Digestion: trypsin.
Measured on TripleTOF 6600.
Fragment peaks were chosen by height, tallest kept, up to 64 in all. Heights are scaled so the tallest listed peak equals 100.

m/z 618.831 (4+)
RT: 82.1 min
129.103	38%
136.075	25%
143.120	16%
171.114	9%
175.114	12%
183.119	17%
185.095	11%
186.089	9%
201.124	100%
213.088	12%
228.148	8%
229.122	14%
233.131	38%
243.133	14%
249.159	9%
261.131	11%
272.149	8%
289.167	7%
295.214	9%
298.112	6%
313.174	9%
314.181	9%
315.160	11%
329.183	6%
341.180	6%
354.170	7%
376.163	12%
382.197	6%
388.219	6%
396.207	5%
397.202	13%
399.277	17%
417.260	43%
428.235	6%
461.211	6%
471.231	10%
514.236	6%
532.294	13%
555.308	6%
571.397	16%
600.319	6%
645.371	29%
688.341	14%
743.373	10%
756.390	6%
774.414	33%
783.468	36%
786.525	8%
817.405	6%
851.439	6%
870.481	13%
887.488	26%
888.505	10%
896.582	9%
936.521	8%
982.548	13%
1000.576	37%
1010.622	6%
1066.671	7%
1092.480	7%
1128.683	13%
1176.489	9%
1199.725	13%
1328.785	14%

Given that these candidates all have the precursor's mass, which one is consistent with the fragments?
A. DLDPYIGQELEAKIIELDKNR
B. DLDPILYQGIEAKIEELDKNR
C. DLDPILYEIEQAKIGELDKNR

The answer is A. Looking at matched b and y ions, we get 10 for A, 6 for B and 6 for C.

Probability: 99%
Marked peaks: 136.075 Y immonium, 143.120 int IG-CO, 171.114 int IG, 185.095 int DP-CO, 186.089 int GQ, 201.124 a2, 213.088 int DP, 229.122 b2, 289.167 y2, 314.181 y5-H2O++, 329.183 int EAK, 417.260 y3, 532.294 y4, 645.371 y5, 756.390 y6-H2O, 774.414 y6, 870.481 y7-NH3, 887.488 y7, 982.548 y8-H2O, 1000.576 y8, 1128.683 y9, 1199.725 y10, 1328.785 y11